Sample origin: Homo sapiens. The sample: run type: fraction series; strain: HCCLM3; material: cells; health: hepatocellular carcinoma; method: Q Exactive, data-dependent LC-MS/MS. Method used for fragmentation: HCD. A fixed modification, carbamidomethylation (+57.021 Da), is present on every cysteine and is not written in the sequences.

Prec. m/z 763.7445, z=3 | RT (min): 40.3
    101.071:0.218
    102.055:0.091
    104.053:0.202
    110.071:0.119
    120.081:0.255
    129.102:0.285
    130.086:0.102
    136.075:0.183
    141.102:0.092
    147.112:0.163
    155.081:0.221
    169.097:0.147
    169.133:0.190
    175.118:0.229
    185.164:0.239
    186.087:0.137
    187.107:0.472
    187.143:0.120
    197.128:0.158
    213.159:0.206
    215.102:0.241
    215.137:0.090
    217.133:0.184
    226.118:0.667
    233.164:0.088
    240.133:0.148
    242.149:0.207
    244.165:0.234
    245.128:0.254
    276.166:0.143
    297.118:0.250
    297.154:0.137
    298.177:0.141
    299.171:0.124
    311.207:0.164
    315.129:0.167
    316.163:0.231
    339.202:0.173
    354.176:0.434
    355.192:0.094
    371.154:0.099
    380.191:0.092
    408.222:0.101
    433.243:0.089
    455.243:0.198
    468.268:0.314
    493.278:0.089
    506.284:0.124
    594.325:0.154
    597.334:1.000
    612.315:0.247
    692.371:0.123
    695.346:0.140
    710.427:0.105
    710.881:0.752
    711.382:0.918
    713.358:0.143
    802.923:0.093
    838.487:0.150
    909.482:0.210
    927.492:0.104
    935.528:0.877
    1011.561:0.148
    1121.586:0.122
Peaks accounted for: y1 +K at 147.112; y2 +P at 244.165; y5 +PQQ at 597.334; y5²⁺ at 299.171; y9 at 935.528; y9²⁺ at 468.268; y11 +GE at 1121.586; b2 +PF at 245.128; b3 +A at 316.163; b7 at 612.315; b8 +T at 713.358; b10 +LT at 927.492; y1-H2O at 129.102; y1-NH3 at 130.086; b8-H2O at 695.346; b10-H2O at 909.482; a2 at 217.133; PAG internal at 226.118; APA internal at 240.133; GAL internal at 242.149; QGE-H2O internal at 297.118; APAG internal at 297.154; QGE internal at 315.129; LPQ internal at 339.202; PQQ internal at 354.176; imm. Q at 101.071; imm. E at 102.055; imm. F at 120.081
Peptide call: PFAPAGATLTIQGEPGALPQQPK (confidence 99%)
Formula: C104H165N27O31
Calculated mass: 2288.2165 Da
Precursor mass error: -2.1 ppm
Protein's organism: Homo sapiens
Order taken from the database: P1-F2, P4-A7, L9-T10, I11-Q12, G13-E14, P15-L18, P19-Q21